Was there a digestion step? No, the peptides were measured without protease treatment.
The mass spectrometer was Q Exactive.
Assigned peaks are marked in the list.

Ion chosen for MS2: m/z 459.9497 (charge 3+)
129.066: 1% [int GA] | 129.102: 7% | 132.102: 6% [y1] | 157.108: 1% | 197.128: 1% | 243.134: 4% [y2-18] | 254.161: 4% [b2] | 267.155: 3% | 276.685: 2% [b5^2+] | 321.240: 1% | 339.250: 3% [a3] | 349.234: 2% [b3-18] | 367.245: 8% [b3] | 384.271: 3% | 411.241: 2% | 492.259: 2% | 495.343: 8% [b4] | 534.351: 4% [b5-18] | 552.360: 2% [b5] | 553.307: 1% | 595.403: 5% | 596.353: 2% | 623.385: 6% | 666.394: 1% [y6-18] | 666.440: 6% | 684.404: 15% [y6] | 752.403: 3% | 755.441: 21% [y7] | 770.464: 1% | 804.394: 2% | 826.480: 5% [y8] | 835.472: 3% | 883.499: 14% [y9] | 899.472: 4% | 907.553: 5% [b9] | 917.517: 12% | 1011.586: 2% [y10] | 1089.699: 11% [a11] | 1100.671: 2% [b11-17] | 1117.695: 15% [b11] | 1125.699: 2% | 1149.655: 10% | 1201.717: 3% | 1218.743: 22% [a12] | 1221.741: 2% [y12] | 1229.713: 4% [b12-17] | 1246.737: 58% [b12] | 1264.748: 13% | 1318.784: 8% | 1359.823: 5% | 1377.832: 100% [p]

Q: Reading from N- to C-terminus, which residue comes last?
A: The residue is leucine or isoleucine (L/I).

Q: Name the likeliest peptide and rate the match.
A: RPIKGAAGRPLEL
Posterior probability: 0.99
Not ruled out: -

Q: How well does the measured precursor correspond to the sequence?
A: The m/z should be 459.9490 in theory, so the error is +1.5 ppm.

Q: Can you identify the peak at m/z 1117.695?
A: m/z 1117.695 represents b11, namely the first 11 residues (RPIKGAAGRPL), charge 1+.

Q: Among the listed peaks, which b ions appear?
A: b2, b3, b4, b5, b9, b11 and b12.